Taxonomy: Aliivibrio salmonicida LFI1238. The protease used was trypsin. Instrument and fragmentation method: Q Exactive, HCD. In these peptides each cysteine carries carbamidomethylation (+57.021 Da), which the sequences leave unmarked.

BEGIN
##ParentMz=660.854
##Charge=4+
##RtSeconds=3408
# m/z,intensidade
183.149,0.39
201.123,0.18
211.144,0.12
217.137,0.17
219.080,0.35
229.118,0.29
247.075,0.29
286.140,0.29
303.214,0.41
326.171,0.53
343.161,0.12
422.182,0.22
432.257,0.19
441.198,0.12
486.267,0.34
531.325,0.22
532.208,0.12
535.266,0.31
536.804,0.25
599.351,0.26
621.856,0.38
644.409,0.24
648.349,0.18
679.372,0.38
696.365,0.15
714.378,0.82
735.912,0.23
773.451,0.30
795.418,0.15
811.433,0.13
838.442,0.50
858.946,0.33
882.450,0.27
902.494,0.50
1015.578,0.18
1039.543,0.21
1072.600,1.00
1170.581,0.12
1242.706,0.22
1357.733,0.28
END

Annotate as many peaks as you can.
y2 303.21, y3 432.26, y4 531.33, y5 644.41, y6 773.45, y7 902.49, y8 1015.58, y9 1072.60, y9^2 536.80, y11 1242.71, y11^2 621.86, y12 1357.73, y12^2 679.37, y13^2 735.91, y15^2 858.95, b5 486.27, b6 599.35, b7 714.38, b8 811.43, b10 1039.54, b11 1170.58, b7-H2O 696.37, int(PI-CO) 183.15, int(LD-CO) 201.12, int(PI) 211.14, int(DM-CO) 219.08, int(LD) 229.12, int(DM) 247.08, int(IDG) 286.14, int(LDP) 326.17, int(DGIG) 343.16, int(DPID) 441.20

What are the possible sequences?
SKGNVLDPIDMIDGIGLEELVEKR [almost certain]
Probable co-eluting peptide: DDKNQPLDAVSFILSCR, charge 3, m/z 660.00; its peaks: y3 422.18, y4 535.27, y5 648.35, y6 795.42, y7 882.45